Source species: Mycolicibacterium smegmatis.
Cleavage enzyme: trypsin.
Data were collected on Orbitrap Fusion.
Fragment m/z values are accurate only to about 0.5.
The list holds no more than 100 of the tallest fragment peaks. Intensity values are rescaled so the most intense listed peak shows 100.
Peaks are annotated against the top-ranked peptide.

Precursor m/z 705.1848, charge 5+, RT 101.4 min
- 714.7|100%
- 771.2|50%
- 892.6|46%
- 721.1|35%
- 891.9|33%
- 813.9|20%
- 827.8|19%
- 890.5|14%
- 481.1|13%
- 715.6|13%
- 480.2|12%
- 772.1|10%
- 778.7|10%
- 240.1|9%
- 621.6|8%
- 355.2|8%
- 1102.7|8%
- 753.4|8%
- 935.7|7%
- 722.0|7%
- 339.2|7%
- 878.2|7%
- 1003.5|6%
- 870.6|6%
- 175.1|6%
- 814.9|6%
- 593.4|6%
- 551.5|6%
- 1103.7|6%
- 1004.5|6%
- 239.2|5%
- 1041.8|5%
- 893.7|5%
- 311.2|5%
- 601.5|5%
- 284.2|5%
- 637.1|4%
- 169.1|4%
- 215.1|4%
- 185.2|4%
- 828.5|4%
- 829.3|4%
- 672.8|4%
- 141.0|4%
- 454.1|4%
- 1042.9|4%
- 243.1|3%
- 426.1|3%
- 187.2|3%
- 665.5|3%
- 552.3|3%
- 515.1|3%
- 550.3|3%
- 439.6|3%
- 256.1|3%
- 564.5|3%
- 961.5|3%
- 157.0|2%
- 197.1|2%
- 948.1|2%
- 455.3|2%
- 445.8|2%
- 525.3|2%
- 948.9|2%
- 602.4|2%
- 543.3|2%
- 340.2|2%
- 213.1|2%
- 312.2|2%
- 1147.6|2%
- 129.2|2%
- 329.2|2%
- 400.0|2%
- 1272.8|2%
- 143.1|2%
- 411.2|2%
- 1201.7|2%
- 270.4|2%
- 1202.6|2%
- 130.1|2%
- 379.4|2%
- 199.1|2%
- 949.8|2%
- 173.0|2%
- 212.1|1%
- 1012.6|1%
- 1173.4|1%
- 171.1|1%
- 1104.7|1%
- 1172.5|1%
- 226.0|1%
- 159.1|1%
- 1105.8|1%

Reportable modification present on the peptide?
Yes. To report: carbamidomethylation on C26.

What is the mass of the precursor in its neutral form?
In daltons, 3520.888, from (m/z − 1.00728) × 5.

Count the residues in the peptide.
31 residues.

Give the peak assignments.
* 175.1 = y1 +R
* 480.2 = y4 +PAH
* 593.4 = y5 +L
* 890.5 = y7 +HC(cam)
* 1003.5 = y8 +L
* 1102.7 = y9 +V
* 721.1 = y13^2
* 778.7 = y14^2 +D
* 813.9 = y15^2 +A
* 870.6 = y16^2 +L
* 256.1 = b2 +VR
* 621.6 = b10^2
* 714.7 = b12^2 +AD
* 771.2 = b13^2 +L
* 827.8 = b14^2 +L
* 891.9 = b15^2 +E
* 239.2 = b2-NH3
* 1103.7 = y9 13C

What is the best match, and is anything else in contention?
* VRPFRPFQVNADLLELADPAAVVLHC(cam)LPAHR	99%